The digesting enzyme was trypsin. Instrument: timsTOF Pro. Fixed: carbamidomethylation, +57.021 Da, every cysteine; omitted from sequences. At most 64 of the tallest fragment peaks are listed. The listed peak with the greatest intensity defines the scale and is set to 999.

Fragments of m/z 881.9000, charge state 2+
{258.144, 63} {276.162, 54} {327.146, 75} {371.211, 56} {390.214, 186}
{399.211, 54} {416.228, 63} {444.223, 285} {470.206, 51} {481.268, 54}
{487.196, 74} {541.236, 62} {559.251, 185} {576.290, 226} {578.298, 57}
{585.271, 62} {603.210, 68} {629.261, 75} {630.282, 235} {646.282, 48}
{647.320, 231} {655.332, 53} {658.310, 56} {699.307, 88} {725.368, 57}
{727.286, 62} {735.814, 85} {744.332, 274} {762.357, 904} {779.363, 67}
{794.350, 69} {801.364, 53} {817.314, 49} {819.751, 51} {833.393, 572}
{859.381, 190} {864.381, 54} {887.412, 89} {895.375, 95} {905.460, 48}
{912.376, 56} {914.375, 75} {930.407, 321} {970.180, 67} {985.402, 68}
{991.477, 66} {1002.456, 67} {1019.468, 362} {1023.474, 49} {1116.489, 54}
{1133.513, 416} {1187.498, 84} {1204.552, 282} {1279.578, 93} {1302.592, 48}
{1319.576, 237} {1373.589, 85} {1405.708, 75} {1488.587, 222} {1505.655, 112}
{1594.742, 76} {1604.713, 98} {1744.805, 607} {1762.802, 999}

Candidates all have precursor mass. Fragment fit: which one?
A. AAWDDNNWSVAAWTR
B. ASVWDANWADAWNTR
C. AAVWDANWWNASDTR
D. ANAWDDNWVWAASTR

Candidate B. Per candidate, the matched b and y ions number 1 for A, 21 for B, 1 for C and 1 for D.

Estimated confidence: very strong, 99%
Fragment matches: y2 276.162, y3 390.214, y4 576.290, y5 647.320, y6 762.357, y7 833.393, y8 1019.468, y9 1133.513, y10 1204.552, y11 1319.576, y12 1505.655, y13 1604.713, b3 258.144, b4 444.223, b5 559.251, b6 630.282, b7 744.332, b8 930.407, b10 1116.489, b11 1187.498, b12 1373.589, y8-NH3 1002.456, y13-NH3²⁺ 794.350, b5-H2O 541.236, a4 416.228, precursor 1762.802, internal WDAN 487.196